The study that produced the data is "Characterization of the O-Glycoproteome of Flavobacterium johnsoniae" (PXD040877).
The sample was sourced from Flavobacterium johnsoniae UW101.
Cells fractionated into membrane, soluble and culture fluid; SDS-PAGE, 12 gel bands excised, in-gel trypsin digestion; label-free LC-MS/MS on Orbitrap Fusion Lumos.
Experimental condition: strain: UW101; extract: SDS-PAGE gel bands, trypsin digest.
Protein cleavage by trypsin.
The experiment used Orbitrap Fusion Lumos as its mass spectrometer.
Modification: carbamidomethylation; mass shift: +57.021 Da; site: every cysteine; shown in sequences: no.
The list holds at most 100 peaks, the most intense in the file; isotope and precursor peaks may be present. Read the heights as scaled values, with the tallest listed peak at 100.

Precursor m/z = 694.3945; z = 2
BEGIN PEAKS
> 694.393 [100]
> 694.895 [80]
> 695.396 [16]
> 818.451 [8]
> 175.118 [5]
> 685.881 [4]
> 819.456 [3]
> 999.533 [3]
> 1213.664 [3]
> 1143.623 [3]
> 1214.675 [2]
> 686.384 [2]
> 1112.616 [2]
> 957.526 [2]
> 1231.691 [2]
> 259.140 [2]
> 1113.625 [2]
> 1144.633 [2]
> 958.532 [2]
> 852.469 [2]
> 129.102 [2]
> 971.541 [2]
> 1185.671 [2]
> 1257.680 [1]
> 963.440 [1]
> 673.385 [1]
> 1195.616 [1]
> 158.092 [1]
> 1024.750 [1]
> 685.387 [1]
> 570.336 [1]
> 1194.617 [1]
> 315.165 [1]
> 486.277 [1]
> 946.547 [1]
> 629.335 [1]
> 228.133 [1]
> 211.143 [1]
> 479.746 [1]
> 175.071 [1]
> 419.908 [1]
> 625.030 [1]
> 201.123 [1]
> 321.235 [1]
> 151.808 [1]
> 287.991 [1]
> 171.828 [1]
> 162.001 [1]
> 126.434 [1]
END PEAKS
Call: LNSVRPNAFLTR
Est. probability: 99%
Modified residues: none
Formula: C61H102N20O17
Calculated mass: 1386.7732 Da
Precursor mass error: +0.9 ppm
Matched intensity: 91%
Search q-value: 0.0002
Protein: DUF4835 family protein (Fjoh_3466, A5FE93)
Position in protein: 238-249
Residues whose order the peaks leave open: L1-N2, V4-R5, P6-A8
Peak assignments:
p^2: 694.39
p^2 iso1: 694.90
p^2 iso2: 695.40
y(7): 818.45
y(1): 175.12
p-NH3^2: 685.88
y(7) iso1: 819.46
b(9): 999.53
b(11): 1213.66
y(10)-NH3: 1143.62
b(11) iso1: 1214.68
p-NH3^2 iso1: 686.38
b(10): 1112.62
y(8)-NH3: 957.53
y(2)-NH3: 259.14
b(10) iso1: 1113.63
y(10)-NH3 iso1: 1144.63
y(8)-NH3 iso1: 958.53
b(8): 852.47
a(9): 971.54
a(11): 1185.67
y(1)-NH3: 158.09
p-H2O^2: 685.39
b(5): 570.34
b(3): 315.17
y(11)-NH3^2: 629.34
b(2): 228.13